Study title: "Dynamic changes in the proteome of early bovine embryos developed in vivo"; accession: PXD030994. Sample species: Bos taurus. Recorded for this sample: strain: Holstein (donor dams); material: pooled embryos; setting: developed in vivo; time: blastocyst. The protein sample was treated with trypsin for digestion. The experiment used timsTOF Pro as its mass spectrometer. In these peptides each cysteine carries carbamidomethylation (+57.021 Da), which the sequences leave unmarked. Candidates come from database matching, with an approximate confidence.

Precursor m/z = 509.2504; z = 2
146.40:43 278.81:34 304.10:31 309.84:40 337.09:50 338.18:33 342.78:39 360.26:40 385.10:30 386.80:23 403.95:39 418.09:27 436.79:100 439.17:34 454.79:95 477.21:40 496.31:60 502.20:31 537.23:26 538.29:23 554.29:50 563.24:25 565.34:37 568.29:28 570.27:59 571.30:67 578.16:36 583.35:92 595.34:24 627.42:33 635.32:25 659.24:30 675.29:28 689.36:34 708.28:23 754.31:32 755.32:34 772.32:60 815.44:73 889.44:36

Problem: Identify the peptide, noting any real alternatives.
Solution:
* SDTMSHLVK: 98%

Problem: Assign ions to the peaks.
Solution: 565.34 -> y5-H2O; 583.35 -> y5; 659.24 -> b6; 754.31 -> b7-H2O; 772.32 -> b7; 815.44 -> y7

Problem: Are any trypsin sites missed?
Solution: There are none.